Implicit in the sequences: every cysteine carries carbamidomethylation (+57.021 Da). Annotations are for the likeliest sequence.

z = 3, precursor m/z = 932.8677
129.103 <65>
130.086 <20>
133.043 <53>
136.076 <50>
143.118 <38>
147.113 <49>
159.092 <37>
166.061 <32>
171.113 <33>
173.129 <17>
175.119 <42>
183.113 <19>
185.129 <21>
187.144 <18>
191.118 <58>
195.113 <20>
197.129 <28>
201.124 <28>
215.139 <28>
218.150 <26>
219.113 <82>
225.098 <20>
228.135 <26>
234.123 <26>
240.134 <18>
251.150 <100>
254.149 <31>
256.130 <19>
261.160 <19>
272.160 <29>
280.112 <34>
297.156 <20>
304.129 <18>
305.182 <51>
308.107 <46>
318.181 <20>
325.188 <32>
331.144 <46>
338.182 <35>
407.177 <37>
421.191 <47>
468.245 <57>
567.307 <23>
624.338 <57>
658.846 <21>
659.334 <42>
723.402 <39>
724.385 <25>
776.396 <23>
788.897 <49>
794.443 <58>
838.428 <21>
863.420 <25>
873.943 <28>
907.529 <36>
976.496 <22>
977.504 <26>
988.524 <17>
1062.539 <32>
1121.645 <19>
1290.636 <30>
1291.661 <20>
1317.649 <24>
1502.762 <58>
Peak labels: 129.103 (y1-H2O) | 130.086 (y1-NH3) | 136.076 (imm. Y) | 147.113 (y1) | 159.092 (imm. W) | 191.118 (a2) | 201.124 (y2-NH3) | 218.150 (y2) | 219.113 (b2) | 228.135 (int(VAG)) | 254.149 (int(VTA-H2O)) | 272.160 (int(VTA)) | 305.182 (y3) | 318.181 (b3) | 468.245 (y4) | 567.307 (y5) | 624.338 (y6) | 659.334 (b12-H2O^2) | 723.402 (y7) | 794.443 (y8) | 838.428 (b16^2) | 907.529 (y9) | 1062.539 (b9) | 1121.645 (y11) | 1317.649 (b12-H2O)
Best hit: AFVTDWDKVTATVAGLTLLAVGVYSAK
P(correct): 0.90
PTMs: none; Formula: C130H206N30O38; Calculated monoisotopic mass: 2795.5109 Da; Cleavages seen: 13 of 26; Taxon: Felis catus; Neutral mass: 2795.581 Da; Order not shown by the fragments: A1-F2, T4-V9, T10-L16, T17-L18

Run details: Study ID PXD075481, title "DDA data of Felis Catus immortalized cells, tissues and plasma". Biological source: Felis catus. Conditions of this sample: material: brain tissue; health: healthy. The digest was prepared with trypsin. MS2 spectra: HCD, acquired on Q Exactive HF.